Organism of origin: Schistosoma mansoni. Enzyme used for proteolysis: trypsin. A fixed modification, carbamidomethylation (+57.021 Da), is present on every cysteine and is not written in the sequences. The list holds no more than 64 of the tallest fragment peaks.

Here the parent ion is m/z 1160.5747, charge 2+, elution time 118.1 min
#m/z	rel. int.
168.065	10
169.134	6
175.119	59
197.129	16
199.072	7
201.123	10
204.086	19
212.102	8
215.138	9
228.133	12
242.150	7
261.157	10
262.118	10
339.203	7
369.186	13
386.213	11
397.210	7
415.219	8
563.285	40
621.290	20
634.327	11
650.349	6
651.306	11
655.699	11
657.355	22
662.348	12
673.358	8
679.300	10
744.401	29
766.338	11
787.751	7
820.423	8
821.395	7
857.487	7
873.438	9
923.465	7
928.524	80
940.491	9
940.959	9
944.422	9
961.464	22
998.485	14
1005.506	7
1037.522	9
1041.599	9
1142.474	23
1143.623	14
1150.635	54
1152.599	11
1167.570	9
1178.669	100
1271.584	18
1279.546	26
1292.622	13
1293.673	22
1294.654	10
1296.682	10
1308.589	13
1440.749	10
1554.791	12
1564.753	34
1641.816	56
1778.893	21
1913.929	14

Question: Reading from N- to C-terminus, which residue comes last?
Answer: That is arginine (R).

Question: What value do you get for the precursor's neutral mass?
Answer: Multiplying (m/z − 1.00728) by 2 gives a neutral mass of 2319.135 Da.

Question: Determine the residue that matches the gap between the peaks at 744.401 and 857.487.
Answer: They sit 113.086 apart, and that matches leucine or isoleucine (L/I) (residue mass 113.084).

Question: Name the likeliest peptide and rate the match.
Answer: [-17.0265]-QSIETHSNFDHIALAQQLER
Probability: 0.99

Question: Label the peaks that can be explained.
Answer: 175.119 y1, 199.072 b2, 201.123 int(SI), 242.150 int(QL), 262.118 int(NF), 651.306 a6, 673.358 y5, 679.300 b6, 744.401 y6, 766.338 b7, 857.487 y7, 928.524 y8, 940.491 y16++, 1041.599 y9, 1142.474 b10, 1178.669 y10, 1279.546 b11, 1293.673 y11, 1440.749 y12, 1554.791 y13, 1641.816 y14, 1778.893 y15

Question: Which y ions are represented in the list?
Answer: y1, y5, y6, y7, y8, y9, y10, y11, y12, y13, y14, y15 and y16.

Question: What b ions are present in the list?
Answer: b2, b6, b7, b10 and b11.

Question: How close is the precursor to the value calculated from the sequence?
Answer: That is an error of +4.5 ppm, since the calculated m/z is 1160.5695.

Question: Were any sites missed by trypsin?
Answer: None present.